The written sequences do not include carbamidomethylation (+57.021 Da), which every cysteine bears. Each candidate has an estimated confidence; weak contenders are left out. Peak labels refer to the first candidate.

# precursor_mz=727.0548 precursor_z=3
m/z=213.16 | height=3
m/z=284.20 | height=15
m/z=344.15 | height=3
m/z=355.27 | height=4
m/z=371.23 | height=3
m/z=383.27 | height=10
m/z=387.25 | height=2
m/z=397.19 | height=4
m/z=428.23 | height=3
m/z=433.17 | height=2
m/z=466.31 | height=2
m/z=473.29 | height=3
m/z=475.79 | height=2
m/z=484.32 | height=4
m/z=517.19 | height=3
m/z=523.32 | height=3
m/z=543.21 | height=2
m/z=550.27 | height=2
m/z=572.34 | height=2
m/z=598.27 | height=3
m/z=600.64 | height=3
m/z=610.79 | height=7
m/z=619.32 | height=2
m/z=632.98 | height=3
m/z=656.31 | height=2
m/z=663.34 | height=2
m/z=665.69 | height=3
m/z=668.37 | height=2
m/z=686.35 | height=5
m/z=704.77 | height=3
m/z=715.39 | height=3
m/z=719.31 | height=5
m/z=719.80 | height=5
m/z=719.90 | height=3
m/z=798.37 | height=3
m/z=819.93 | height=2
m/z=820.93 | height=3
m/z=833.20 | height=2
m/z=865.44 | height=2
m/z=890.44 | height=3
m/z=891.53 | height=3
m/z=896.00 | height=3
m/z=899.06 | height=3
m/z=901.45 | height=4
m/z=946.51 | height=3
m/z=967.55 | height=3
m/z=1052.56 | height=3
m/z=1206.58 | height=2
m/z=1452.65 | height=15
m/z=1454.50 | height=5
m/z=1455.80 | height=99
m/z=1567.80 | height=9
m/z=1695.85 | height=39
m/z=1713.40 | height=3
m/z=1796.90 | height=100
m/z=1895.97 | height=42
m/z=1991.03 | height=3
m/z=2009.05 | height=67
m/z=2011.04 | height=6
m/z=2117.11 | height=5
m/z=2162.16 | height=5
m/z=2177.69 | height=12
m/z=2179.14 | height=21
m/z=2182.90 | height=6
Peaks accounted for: 967.55: y8, 1567.80: y14, 1695.85: y16, 1796.90: y17, 1895.97: y18, 2009.05: y19, 284.20: b3, 383.27: b4, 484.32: b5, 890.44: y17-NH3++, 1991.03: y19-H2O, 466.31: b5-H2O, 355.27: a4, 371.23: int(LVTG)
Top hit: AVLVTGADSGFGHGLAK[+86.0368]HLDK [0.30]
Precursor neutral mass: 2178.143 Da

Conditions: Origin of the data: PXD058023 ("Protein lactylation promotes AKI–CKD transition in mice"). The sample is from Mus musculus. Recorded for this sample: material: kidney. The peptides result from digestion with trypsin. The peptides were measured on timsTOF Pro. Multiply charged fragments may be listed at their singly charged m/z, since the data were charge-deconvoluted.